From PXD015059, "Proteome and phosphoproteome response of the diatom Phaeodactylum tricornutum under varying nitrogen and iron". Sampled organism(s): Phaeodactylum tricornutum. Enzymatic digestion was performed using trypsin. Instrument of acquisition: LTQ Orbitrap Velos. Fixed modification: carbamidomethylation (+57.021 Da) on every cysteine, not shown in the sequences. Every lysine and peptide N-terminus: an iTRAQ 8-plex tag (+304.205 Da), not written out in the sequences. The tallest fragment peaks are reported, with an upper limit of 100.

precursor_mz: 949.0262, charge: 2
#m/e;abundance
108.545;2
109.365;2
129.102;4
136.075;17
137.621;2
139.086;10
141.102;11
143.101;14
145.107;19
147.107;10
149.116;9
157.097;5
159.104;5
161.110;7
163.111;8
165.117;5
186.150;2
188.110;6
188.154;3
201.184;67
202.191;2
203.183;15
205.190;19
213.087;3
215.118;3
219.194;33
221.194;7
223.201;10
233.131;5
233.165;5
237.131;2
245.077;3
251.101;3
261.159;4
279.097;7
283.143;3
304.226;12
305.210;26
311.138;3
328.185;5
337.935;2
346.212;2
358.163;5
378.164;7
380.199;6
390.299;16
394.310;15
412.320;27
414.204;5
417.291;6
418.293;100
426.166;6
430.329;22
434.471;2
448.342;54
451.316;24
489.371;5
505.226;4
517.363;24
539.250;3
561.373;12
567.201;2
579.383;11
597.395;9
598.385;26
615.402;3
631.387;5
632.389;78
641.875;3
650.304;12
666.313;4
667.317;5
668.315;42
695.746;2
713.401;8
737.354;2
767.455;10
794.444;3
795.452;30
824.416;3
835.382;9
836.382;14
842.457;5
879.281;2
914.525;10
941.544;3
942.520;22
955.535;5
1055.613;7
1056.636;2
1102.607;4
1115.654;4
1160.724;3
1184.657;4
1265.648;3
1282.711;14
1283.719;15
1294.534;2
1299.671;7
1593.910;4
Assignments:
y1+ +K: 451.316
y2+ +F: 598.385
y4+ +Q[Deamidated]D: 842.457
y5+ +L: 955.535
y6+ +F: 1102.607
b1+ +L: 418.293
b2+ +V: 517.363
b3+ +D: 632.389
b4+ +Y: 795.452
b5+ +F: 942.520
b6+ +L: 1055.613
b7+ +Q[Deamidated]: 1184.657
b8+ +D: 1299.671
a1+: 390.299
a2+: 489.371
a4+: 767.455
a5+: 914.525
internal VDY: 378.164
internal DYF: 426.166
internal FLQ[Deamidated]D: 505.226
internal DYFL: 539.250
imm(Y): 136.075
cleaved tag: 305.210
Sequence: LVDYFLQ[Deamidated]DFK
Conf.: 99%
Other contenders: none
Theoretical neutral mass: 1896.0494 Da | Share of listed intensity explained: 39% | Residues whose order the peaks leave open: none